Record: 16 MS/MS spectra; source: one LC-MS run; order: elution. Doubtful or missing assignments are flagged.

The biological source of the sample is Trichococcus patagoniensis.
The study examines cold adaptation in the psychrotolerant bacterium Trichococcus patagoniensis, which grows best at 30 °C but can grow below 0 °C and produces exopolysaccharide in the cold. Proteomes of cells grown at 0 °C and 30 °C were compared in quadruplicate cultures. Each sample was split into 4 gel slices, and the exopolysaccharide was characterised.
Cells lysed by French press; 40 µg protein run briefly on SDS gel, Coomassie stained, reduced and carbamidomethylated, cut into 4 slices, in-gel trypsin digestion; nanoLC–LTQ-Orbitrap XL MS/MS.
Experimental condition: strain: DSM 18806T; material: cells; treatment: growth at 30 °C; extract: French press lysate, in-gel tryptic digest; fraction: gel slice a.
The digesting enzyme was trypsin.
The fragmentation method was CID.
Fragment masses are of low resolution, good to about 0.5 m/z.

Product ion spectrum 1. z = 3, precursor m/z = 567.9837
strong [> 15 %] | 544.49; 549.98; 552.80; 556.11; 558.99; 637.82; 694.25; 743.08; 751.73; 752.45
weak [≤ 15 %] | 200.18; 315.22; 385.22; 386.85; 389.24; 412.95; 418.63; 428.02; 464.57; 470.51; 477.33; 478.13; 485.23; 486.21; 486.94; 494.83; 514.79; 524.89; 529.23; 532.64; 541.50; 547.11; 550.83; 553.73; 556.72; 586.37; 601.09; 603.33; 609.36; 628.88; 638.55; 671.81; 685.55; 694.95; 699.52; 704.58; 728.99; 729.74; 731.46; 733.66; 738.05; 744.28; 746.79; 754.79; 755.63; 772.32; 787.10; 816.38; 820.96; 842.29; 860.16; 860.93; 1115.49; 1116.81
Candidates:
* AKDLGTQKEQTIT[Formyl]IK (0.80)
* AKDLGTQKEQT[Formyl]ITIK (0.10)
The doubt is over which residue is modified.
Fragment matches, assuming the first: 751.73 = y13(2+), 549.98 = y9-18(2+) or b10(2+), 743.08 = y13-18(2+), 544.49 = y14(3+), 637.82 = y11(2+), 694.25 = y12(2+), 558.99 = y9(2+), 628.88 = y11-18(2+), 731.46 = y6, 860.16 = y7, 494.83 = y8(2+), 603.33 = y5, 315.22 = b3, 609.36 = y10(2+), 389.24 = y3, 200.18 = b2

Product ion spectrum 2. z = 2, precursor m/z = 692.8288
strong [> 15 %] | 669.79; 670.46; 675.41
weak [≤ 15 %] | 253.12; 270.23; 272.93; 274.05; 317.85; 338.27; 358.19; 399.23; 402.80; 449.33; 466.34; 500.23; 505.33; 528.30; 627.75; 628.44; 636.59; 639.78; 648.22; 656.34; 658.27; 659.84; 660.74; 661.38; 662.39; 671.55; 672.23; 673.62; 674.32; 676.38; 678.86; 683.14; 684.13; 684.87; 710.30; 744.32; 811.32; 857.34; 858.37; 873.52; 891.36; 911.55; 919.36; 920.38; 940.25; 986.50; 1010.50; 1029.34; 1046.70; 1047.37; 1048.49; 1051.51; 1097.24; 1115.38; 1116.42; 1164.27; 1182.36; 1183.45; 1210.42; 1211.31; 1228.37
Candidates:
* LREEFS[Formyl]EQYR (0.85)
Calculated monoisotopic mass: 1383.6419 Da; Mass error: +0.8 ppm
Fragment matches: 675.41 = b5, 528.30 = b4, 919.36 = b7, 1115.38 = y8, 684.13 = p-18(2+), 857.34 = y6, 466.34 = y3, 1047.37 = b8, 1210.42 = b9, 986.50 = y7, 1116.42 = y8 13C, 500.23 = a4, 676.38 = b5 13C, 253.12 = b2-17, 1211.31 = b9 13C, 920.38 = b7 13C, 710.30 = y5, 270.23 = b2, 399.23 = b3, 858.37 = y6 13C, 1048.49 = b8 13C, 1029.34 = b8-18, 658.27 = b5-17

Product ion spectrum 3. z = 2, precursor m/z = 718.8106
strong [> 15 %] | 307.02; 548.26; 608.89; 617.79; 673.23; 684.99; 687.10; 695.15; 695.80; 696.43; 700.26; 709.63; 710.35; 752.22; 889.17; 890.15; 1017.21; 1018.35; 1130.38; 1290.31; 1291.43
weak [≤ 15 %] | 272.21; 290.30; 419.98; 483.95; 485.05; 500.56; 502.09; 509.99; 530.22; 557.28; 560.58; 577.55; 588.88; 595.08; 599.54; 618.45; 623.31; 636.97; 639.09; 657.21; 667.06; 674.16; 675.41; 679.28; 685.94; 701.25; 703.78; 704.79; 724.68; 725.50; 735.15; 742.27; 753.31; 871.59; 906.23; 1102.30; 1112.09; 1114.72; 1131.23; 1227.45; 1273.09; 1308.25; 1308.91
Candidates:
* SDS[Formyl]TEHGFQLC[Carbamidomethyl]K (0.60)
* SDST[Formyl]EHGFQLC[Carbamidomethyl]K (0.30)
The doubt is over which residue is modified.
Fragment matches, assuming the first: 889.17 = y7 or b8, 1130.38 = b10, 752.22 = y6, 608.89 = y10-18(2+), 1017.21 = b9, 684.99 = b6, 709.63 = p-18(2+), 1290.31 = b11, 617.79 = y10(2+), 695.15 = y5, 1291.43 = b11 13C, 548.26 = y4, 307.02 = y2, 753.31 = y6 13C, 742.27 = b7, 1131.23 = b10 13C, 419.98 = y3, 685.94 = b6 13C, 735.15 = y6-17, 667.06 = b6-18

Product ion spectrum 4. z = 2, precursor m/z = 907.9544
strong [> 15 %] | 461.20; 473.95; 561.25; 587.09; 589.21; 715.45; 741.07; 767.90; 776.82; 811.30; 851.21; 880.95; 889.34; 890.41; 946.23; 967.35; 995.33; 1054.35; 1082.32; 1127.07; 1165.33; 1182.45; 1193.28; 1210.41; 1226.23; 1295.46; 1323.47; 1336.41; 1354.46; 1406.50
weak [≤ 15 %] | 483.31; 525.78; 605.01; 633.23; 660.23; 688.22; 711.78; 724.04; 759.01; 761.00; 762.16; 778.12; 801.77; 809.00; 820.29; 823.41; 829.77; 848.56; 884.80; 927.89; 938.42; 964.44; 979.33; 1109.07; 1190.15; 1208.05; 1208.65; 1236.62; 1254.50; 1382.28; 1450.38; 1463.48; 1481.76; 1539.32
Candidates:
* VYAGTLQSGSYVQNAT[Formyl]K (0.85)
Calculated monoisotopic mass: 1813.8846 Da; Mass error: +5.3 ppm
Fragment matches: 1082.32 = y10, 776.82 = y15(2+), 1210.41 = y11, 589.21 = y5, 1354.46 = b13, 1336.41 = b13-18, 995.33 = y9, 1323.47 = y12, 587.09 = b6-18, 946.23 = b10-18, 1406.50 = y13-18, 461.20 = y4, 851.21 = y7, 820.29 = b8, 938.42 = y8, 688.22 = y6, 964.44 = b10

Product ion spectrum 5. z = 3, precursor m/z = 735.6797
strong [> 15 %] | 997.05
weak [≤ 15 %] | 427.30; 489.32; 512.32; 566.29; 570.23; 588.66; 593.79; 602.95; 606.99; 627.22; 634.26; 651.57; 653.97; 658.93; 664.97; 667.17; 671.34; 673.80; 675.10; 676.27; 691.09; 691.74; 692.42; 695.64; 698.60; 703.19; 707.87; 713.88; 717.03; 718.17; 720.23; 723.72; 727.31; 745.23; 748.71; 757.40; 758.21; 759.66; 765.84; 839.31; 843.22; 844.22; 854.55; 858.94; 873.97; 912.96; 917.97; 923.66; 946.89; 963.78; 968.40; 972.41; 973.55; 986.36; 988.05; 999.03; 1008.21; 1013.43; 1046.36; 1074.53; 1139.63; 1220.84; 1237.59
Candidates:
* LVFENLRN[Deamidated]SYNYGDQESR (0.85)
* LVFEN[Deamidated]LRNSYNYGDQESR (0.10)
The doubt is over which residue is modified.
Calculated monoisotopic mass: 2204.0134 Da; Mass error: +1.7 ppm
Fragment matches, assuming the first: 997.05 = y16(2+), 664.97 = y16(3+), 691.09 = y6, 923.66 = y15(2+), 988.05 = y16-18(2+), 676.27 = b11(2+), 858.94 = y14(2+), 634.26 = y5, 1237.59 = b10, 1074.53 = b9, 566.29 = y9(2+), 972.41 = b16(2+), 489.32 = b4, 968.40 = y8

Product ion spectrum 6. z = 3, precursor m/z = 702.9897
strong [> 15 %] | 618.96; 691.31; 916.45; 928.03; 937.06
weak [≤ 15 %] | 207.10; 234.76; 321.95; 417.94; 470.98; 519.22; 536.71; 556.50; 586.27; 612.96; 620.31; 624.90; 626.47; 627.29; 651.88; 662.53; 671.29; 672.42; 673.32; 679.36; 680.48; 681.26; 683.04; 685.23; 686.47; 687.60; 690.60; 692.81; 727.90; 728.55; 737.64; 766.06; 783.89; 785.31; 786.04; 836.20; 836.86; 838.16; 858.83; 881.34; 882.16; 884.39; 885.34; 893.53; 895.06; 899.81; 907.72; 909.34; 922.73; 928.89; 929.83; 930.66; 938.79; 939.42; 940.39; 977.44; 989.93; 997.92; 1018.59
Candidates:
* AYSNTDMAEAIGQS[Formyl]VGHTAR (0.65)
* AYSNTDMAEAIGQSVGHT[Formyl]AR (0.15)
The doubt is over which residue is modified.
Fragment matches, assuming the first: 937.06 = y18(2+), 928.03 = y18-18(2+), 893.53 = y17(2+), 786.04 = y15(2+), 612.96 = b12(2+)

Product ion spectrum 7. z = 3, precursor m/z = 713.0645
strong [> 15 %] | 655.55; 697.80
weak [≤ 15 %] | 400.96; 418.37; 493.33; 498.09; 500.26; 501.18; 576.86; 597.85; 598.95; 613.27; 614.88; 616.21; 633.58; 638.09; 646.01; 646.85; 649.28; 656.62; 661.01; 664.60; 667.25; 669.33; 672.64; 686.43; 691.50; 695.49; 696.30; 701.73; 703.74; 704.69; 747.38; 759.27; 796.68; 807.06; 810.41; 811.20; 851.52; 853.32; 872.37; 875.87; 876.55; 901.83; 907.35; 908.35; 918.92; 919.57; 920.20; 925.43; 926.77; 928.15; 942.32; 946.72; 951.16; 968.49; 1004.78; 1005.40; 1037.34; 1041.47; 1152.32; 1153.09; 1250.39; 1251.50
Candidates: unknown

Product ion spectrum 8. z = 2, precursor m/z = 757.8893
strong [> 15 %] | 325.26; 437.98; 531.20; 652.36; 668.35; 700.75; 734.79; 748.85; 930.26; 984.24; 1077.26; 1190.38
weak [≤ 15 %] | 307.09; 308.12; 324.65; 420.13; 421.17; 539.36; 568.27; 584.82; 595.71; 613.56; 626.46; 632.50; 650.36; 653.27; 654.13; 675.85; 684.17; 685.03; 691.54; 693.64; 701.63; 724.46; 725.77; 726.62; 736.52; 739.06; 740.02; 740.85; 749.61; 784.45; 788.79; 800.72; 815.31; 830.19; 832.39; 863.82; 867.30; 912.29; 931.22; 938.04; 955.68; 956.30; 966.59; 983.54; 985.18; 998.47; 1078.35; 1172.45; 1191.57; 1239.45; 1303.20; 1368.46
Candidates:
* NPIIFS[Formyl]FHPSAEK (0.85)
Calculated monoisotopic mass: 1513.7565 Da; Mass error: +5.0 ppm
Fragment matches: 1077.26 = y9, 1190.38 = y10, 531.20 = y5, 984.24 = b8, 325.26 = b3, 930.26 = y8, 748.85 = p-18(2+), 668.35 = y6, 437.98 = b4, 700.75 = y12(2+), 652.36 = y11(2+), 308.12 = b3-17, 1078.35 = y9 13C, 815.31 = y7, 985.18 = b8 13C, 307.09 = b3-18, 1239.45 = b11, 1191.57 = y10 13C, 1368.46 = b12, 956.30 = a8, 568.27 = b5-17, 931.22 = y8 13C, 912.29 = y8-18, 595.71 = y10(2+), 1172.45 = y10-18, 830.19 = b7-17, 420.13 = b4-18

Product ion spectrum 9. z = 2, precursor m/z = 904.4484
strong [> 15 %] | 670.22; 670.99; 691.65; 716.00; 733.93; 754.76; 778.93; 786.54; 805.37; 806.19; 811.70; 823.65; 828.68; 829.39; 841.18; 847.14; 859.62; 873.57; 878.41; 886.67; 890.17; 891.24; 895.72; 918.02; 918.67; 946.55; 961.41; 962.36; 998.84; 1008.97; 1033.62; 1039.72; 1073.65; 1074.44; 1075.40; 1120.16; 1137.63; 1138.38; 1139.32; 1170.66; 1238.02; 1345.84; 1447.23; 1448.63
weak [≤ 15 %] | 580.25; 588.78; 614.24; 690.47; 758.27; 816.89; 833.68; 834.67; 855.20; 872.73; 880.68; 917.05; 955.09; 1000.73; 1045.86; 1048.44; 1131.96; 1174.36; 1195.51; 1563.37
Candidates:
* DAM[Oxidation]EN[Deamidated]GVLAGYPLVDVK (0.90)
Calculated monoisotopic mass: 1806.8710 Da; Mass error: +6.2 ppm
Fragment matches: 890.17 = y8, 670.22 = y6, 1074.44 = y10, 733.93 = b7, 847.14 = b8, 891.24 = y8 13C, 1138.38 = b11, 961.41 = y9, 716.00 = b7-18, 1345.84 = y13, 1075.40 = y10 13C, 1120.16 = b11-18, 918.02 = b9

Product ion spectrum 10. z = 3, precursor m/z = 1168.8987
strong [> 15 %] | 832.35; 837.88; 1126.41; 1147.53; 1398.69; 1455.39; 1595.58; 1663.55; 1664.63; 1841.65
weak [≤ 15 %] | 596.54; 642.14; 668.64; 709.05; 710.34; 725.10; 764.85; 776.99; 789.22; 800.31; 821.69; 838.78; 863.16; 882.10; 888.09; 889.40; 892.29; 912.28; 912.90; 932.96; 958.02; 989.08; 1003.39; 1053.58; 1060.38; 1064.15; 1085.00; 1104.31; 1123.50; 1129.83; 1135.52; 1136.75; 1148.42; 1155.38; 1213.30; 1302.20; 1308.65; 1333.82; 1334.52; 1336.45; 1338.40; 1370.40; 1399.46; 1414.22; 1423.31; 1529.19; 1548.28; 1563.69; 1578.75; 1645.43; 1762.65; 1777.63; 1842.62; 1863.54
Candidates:
* KADPAILEPMM[Dioxidation]AVEITVPDDYLGDVM[Oxidation]GHVSSR (0.45)
* KADPAILEPM[Dioxidation]MAVEITVPDDYLGDVM[Oxidation]GHVSSR (0.40)
The doubt is over which residue is modified.
Fragment matches, assuming the first: 1663.55 = y15, 1664.63 = y15 13C, 1595.58 = y29(2+), 1455.39 = y26(2+), 1126.41 = y31(3+), 1841.65 = b17, 1398.69 = y25(2+), 832.35 = y15(2+), 1578.75 = b29(2+), 1334.52 = y24(2+), 1529.19 = b28(2+), 863.16 = b16-18(2+) or b16-17(2+), 1863.54 = y17, 1129.83 = y21-18(2+) or y21-17(2+), 1060.38 = y10, 989.08 = y18(2+), 1336.45 = y12, 1645.43 = y15-18, 668.64 = y12(2+), 912.28 = b17-18(2+), 1085.00 = b20(2+), 1762.65 = y16, 888.09 = y8, 642.14 = y6, 1842.62 = b17 13C, 1003.39 = y9, 1053.58 = y19(2+), 764.85 = b14(2+), 789.22 = y7, 1155.38 = y11-18

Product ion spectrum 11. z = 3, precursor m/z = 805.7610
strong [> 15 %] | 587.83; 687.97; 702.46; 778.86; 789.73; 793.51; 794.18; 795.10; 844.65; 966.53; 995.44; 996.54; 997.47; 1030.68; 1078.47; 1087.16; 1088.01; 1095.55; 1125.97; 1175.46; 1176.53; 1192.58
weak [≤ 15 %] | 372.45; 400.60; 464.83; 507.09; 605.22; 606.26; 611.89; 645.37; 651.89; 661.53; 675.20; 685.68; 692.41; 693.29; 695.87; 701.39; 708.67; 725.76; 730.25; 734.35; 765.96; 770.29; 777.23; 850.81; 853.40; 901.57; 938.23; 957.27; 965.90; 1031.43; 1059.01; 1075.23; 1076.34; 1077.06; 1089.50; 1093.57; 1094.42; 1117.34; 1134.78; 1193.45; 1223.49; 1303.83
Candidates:
* QIIEELTHEVKVGEIYEGTVK at M+1 (0.80)
* Q[Deamidated]IIEELTHEVKVGEIYEGTVK (0.05)
Either deamidation, or the instrument picked a heavier isotope.
Fragment matches, assuming the first: 794.18 = y14(2+), 1087.16 = y19(2+), 995.44 = y9, 1030.68 = y18(2+), 996.54 = y9 13C, 1192.58 = b10, 587.83 = b10-18(2+), 1094.42 = y10, 1193.45 = b10 13C, 965.90 = y17(2+), 901.57 = y16(2+), 701.39 = b12-18(2+), 661.53 = y12(2+), 725.76 = y13(2+), 1134.78 = b20(2+) or y20-18(2+), 1093.57 = b9, 611.89 = y11(2+), 938.23 = y8

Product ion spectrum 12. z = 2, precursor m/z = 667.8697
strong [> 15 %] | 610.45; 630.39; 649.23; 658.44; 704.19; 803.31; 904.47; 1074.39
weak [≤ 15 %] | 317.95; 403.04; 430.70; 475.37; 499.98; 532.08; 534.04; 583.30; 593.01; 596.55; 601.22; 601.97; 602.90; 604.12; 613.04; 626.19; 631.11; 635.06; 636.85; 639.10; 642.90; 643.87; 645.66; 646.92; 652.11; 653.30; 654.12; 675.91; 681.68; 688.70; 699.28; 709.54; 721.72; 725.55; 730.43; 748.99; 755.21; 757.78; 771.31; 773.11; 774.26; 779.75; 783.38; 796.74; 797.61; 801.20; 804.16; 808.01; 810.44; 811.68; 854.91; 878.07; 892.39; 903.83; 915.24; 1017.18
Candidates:
* FLGLTVGLNTN[Deamidated]GK (0.90)
* FLGLTVGLN[Deamidated]TNGK (0.10)
The doubt is over which residue is modified.
Calculated monoisotopic mass: 1333.7242 Da; Mass error: +0.5 ppm
Fragment matches, assuming the first: 658.44 = p-18(2+), 704.19 = y7, 1074.39 = y11, 904.47 = y9, 803.31 = y8, 631.11 = b6, 534.04 = y5, 317.95 = b3, 532.08 = b5, 804.16 = y8 13C, 783.38 = b8-18, 801.20 = b8, 915.24 = b9

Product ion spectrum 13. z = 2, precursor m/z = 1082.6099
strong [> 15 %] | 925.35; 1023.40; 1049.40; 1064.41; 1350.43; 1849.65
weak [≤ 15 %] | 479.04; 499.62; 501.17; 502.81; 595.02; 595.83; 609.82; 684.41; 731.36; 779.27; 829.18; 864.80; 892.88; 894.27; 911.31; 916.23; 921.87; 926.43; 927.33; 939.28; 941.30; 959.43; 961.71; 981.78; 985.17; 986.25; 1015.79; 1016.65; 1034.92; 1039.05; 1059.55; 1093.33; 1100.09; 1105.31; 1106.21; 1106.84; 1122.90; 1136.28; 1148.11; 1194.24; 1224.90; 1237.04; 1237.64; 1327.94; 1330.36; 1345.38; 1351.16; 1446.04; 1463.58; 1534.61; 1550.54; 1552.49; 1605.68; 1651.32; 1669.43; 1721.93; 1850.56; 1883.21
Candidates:
* NSIPTTSILTITS[Formyl]NVVYGKK (0.45)
* NSIPTTSILTIT[Formyl]SNVVYGKK (0.40)
The doubt is over which residue is modified.
Fragment matches, assuming the first: 925.35 = y17(2+), 1350.43 = y12, 1849.65 = y17, 1023.40 = y9, 1136.28 = y10, 1550.54 = y14, 1463.58 = y13, 1850.56 = y17 13C, 1669.43 = b16, 981.78 = y18(2+), 1552.49 = b15-18

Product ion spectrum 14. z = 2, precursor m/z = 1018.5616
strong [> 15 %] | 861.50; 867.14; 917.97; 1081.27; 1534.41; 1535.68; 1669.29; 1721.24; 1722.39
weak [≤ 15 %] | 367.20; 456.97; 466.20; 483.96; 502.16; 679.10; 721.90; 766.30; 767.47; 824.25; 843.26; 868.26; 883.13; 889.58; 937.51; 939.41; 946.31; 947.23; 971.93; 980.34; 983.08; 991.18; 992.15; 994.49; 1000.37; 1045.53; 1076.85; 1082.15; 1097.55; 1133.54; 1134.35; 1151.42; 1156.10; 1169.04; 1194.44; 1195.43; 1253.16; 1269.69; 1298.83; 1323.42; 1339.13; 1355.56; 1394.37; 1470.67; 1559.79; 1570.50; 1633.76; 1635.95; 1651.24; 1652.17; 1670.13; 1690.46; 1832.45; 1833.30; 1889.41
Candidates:
* NSIPTT[Formyl]SILTITSNVVYGK (0.35)
* NSIPT[Formyl]TSILTITSNVVYGK (0.30)
* NSIPTTS[Formyl]ILTITSNVVYGK (0.20)
The doubt is over which residue is modified.
Fragment matches, assuming the first: 861.50 = y16(2+), 867.14 = y8, 1081.27 = y10, 917.97 = y17(2+), 1194.44 = y11, 980.34 = y9, 766.30 = y7, 1151.42 = b11-18, 1195.43 = y11 13C, 824.25 = b8-18, 1570.50 = b15, 367.20 = y3, 1082.15 = y10 13C, 868.26 = y8 13C, 937.51 = b9-18, 466.20 = y4, 679.10 = y6

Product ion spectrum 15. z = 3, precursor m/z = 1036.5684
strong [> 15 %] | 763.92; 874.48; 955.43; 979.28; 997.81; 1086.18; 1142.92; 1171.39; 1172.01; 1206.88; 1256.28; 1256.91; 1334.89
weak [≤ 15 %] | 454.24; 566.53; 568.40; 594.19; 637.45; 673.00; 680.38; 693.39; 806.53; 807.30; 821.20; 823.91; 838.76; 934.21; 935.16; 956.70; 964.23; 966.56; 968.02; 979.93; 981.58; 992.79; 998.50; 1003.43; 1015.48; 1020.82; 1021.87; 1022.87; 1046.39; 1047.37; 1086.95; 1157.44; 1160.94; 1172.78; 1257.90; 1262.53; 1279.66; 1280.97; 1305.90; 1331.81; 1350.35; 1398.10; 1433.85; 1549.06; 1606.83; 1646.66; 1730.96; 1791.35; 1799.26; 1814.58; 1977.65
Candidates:
* VAAPVGVVAGIIPTTNPTSTTIFKAMIC[Carbamidomethyl]M[Oxidation]K at M+3 (0.50)
* VAAPVGVVAGIIPTTN[Deamidated]PTSTTIFKAMIC[Carbamidomethyl]M[Oxidation]K at M+2 (0.20)
* VAAPVGVVAGIIPTTNPTSTTIFKAM[Oxidation]IC[Carbamidomethyl]MK at M+3 (0.15)
Fragment matches, assuming the first: 1171.39 = y21(2+), 1086.18 = y19(2+), 1142.92 = y20(2+), 1256.28 = y23(2+), 1206.88 = y22(2+), 955.43 = y27(3+), 979.28 = y28(3+), 1020.82 = y18-18(2+) or y18-17(2+), 821.20 = b18-18(2+) or b10, 594.19 = b7, 693.39 = b8, 1157.44 = y9, 454.24 = y3, 1305.90 = y24(2+)

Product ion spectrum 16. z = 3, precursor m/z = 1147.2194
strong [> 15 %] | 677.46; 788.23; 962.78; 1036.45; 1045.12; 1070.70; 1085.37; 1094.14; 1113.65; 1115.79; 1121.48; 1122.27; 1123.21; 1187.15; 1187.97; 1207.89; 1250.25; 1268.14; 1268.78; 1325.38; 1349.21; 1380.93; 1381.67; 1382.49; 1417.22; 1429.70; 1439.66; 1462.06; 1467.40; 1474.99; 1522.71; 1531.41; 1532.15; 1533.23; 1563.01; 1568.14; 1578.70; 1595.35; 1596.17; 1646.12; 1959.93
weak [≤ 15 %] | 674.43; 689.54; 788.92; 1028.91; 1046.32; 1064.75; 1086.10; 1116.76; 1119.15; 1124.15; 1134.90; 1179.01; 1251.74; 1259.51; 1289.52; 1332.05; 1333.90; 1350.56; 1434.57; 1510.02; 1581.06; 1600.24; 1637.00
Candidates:
* HFPSM[Oxidation]N[Deamidated]WLTSYSLYNTEVGEYLNNALQTK at M+2 (0.35)
* HFPSM[Oxidation]NWLTSYSLYN[Deamidated]TEVGEYLNNALQTK at M+2 (0.30)
* HFPSM[Oxidation]NWLTSYSLYNTEVGEYLNNALQTK at M+3 (0.20)
Either deamidation, or the instrument picked a heavier isotope.
Fragment matches, assuming the first: 1094.14 = b18(2+), 1646.12 = b28(2+), 1531.41 = b26(2+), 1474.99 = b25(2+), 1325.38 = b22(2+), 1382.49 = b23(2+), 788.23 = y7, 1268.78 = b21(2+), 1439.66 = b24(2+), 1123.21 = b19(2+), 1045.12 = b17(2+), 1381.67 = b11, 1959.93 = b16, 1522.71 = b26-18(2+), 1064.75 = y9, 1028.91 = y18(2+), 674.43 = y6